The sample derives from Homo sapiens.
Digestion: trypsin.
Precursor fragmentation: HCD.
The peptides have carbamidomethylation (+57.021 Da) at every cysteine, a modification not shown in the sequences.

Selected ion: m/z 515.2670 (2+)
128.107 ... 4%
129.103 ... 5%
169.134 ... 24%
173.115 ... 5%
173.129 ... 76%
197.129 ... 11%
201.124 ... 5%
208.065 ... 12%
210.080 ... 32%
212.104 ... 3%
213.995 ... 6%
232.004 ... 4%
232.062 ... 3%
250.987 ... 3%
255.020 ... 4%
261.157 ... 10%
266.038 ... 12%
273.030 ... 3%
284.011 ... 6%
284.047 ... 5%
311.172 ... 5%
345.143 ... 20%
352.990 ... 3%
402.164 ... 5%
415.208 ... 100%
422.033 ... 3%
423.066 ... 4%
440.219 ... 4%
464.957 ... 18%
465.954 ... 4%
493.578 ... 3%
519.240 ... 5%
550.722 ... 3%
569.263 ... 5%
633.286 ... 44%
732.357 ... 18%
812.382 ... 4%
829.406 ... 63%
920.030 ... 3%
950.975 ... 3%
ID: SIPVNEENK
P(correct): 99%
Alternatives: none found
Modifications: none
Formula: C43H72N12O17
Calculated monoisotopic mass: 1028.5138 Da
Share of listed intensity explained: 69%
Taxon: Homo sapiens
Measured neutral mass: 1028.519 Da
Fragment matches:
- 415.21: y7++
- 173.13: a2
- 829.41: y7
- 633.29: y5
- 169.13: internal PV-CO
- 732.36: y6
- 197.13: internal PV
- 261.16: y2
- 201.12: b2
- 129.10: y1-H2O
- 569.26: internal PVNEE
- 519.24: y4
- 311.17: internal PVN
- 812.38: y7-NH3
- 440.22: internal PVNE